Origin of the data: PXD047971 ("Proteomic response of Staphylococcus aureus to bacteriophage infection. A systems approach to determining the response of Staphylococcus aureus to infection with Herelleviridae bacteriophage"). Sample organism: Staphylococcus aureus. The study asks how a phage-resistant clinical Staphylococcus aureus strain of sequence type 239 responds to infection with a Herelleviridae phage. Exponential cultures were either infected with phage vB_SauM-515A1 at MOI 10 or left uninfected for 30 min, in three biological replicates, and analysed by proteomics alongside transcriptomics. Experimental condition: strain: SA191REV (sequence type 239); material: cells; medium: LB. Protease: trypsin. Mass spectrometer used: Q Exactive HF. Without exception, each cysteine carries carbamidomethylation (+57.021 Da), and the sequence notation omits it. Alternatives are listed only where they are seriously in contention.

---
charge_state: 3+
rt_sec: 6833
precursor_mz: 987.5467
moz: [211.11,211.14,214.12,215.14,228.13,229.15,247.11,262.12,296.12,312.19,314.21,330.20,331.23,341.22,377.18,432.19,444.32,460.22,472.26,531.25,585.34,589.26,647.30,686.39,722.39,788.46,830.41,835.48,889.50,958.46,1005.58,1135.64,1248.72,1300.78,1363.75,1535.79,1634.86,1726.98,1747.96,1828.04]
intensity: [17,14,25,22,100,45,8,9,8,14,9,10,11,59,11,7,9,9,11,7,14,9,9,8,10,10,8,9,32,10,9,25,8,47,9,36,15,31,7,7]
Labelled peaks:
- b2, 214.12
- LTP internal, 312.19
- b3, 377.18
- b4-H2O, 460.22
- PIFN internal, 472.26
- b5-H2O, 531.25
- y5, 585.34
- PIFNLT internal, 686.39
- y6, 722.39
- y7, 835.48
- y9, 1005.58
- y12, 1300.78
- y16, 1726.98
- y17, 1828.04
Rank 1: NVYTAPIFNLTPESIPVVAVLHSTHIK
Confidence: 0.90
Runners-up: none in contention
Modified residues: none | Formula: C138H218N34O38 | Calculated mass: 2959.6171 Da | Precursor mass error: +0.4 ppm | Explained intensity: 30% | Cleavages seen: 9 of 26 | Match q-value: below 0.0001 | Order taken from the database: N1-V2, T4-L10, P12-I15, P16-V18, A19-V20, S23-K27
Probable second peptide in the scan: VQLVGDDLFVTNTEILAK/2 at m/z 988.04, with b2 228.13, y3 331.23, b3 341.22, y4 444.32, y7 788.46, y8 889.50, y10 1135.64, y11 1248.72, y12 1363.75, y14 1535.79, y15 1634.86, y16 1747.96